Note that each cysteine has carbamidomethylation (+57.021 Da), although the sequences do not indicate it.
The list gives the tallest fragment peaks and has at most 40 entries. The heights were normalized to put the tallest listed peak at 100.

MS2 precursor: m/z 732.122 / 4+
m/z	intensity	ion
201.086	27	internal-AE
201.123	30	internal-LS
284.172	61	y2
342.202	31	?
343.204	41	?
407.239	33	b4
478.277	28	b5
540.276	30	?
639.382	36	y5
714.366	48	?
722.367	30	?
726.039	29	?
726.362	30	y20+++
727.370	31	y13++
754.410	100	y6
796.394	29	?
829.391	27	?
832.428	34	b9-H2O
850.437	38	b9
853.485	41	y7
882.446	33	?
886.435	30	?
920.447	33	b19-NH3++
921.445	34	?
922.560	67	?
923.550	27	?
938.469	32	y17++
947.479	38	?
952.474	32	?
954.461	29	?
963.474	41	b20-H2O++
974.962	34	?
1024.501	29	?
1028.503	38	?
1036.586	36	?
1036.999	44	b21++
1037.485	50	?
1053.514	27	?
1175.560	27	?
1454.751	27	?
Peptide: AVVHAVDGTAEN(deam)GIHPLSSSEVDELIHK (65%)

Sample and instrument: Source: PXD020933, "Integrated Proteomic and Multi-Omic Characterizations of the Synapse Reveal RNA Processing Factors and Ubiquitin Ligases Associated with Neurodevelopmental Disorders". Species listed for the study: Homo sapiens and Mus musculus. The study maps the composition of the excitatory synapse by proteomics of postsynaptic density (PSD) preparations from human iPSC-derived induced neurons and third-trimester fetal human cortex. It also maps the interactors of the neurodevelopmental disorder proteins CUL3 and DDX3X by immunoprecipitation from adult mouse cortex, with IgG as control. Sample conditions: strain: hiPSC-derived induced neurons; material: induced neurons; time: 3 weeks; extract: postsynaptic density fraction. Proteolysis: trypsin. Mass spectrometer: Q Exactive. Fragmentation method: HCD.